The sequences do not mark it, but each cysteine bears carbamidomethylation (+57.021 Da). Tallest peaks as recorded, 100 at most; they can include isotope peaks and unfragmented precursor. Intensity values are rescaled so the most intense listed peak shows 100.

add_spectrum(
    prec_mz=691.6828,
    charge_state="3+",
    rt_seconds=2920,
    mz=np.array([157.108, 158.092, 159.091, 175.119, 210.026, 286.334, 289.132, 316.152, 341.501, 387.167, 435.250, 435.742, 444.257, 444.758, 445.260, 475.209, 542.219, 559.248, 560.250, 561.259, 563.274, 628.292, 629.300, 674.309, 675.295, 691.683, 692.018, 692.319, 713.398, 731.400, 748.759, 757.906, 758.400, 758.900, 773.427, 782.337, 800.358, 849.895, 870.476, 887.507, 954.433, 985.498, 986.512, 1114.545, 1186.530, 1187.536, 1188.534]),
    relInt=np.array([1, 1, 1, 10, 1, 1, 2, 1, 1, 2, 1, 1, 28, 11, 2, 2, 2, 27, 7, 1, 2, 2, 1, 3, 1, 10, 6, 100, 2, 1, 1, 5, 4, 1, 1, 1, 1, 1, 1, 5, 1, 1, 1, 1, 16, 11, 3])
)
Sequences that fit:
1. REASDPGSATVDPSTATVRR, probability 0.60
2. something unlisted, probability 0.40
Neutral mass: 2072.027 Da
Annotated peaks:
- 444.257: y8 2+
- 559.248: b5
- 1186.530: b12
- 444.758: y8 2+ isotope
- 1187.536: b12 isotope
- 691.683: prec 3+
- 175.119: y1
- 560.250: b5 isotope
- 692.018: prec 3+ isotope
- 757.906: y15 2+
- 887.507: y8
- 758.400: y15 2+ isotope
- 1188.534: b12 2nd isotope
- 542.219: b5-NH3
- 445.260: y8 2+ 2nd isotope
- 758.900: y15 2+ 2nd isotope
- 435.250: y8-H2O 2+
- 782.337: b8-H2O
- 800.358: b8
- 435.742: y8-NH3 2+
- 870.476: y8-NH3
- 158.092: y1-NH3
- 157.108: y1-H2O
- 773.427: y7-NH3
- 954.433: b10-H2O
- 316.152: internal-TVD
- 561.259: b5 2nd isotope

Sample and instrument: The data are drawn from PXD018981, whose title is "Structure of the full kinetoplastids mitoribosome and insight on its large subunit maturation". Organisms in this study: Leishmania tarentolae and Trypanosoma cruzi cruzi. Proteins were proteolysed with trypsin. Recorded with HCD fragmentation (instrument: Q Exactive).